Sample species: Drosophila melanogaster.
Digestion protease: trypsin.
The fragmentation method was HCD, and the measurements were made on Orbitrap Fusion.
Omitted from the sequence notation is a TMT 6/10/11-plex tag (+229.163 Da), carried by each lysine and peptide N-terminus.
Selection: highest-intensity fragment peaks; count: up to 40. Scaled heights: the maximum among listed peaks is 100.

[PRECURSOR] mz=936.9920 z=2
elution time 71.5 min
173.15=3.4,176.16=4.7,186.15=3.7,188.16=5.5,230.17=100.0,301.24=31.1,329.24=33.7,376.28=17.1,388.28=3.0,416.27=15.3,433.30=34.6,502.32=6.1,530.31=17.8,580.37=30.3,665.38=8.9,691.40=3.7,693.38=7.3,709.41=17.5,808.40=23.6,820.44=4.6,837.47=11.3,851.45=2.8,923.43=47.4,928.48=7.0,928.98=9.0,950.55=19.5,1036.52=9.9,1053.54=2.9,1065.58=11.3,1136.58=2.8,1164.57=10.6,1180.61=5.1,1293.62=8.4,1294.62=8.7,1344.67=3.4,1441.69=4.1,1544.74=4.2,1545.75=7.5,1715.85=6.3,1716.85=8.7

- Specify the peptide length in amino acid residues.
  It has 12 residues.

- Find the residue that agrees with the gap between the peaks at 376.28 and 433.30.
  Gap: 57.02 | Match: glycine (G) | Residue mass: 57.02

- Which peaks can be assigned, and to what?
  376.28	y(1)
433.30	y(2)
580.37	y(3)
709.41	y(4)
837.47	y(5)
950.55	y(6)
1065.58	y(7)
1180.61	y(8)
1544.74	y(11)
329.24	b(1)
416.27	b(2)
530.31	b(3)
693.38	b(4)
808.40	b(5)
923.43	b(6)
1036.52	b(7)
1164.57	b(8)
1293.62	b(9)
691.40	y(4)-H2O
820.44	y(5)-NH3
301.24	a(1)
388.28	a(2)
502.32	a(3)
665.38	a(4)
1136.58	a(8)
928.48	precursor-NH3²⁺
230.17	intact tag
928.98	precursor-NH3²⁺ 13C
1294.62	b(9) 13C
1545.75	y(11) 13C

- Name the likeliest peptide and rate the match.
  VSNYDDLQEFGK
Estimated probability: 99%
Next best: nothing close

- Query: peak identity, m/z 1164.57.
  The ion at m/z 1164.57 is b(8), corresponding to the first 8 residues (VSNYDDLQ), charge 1+.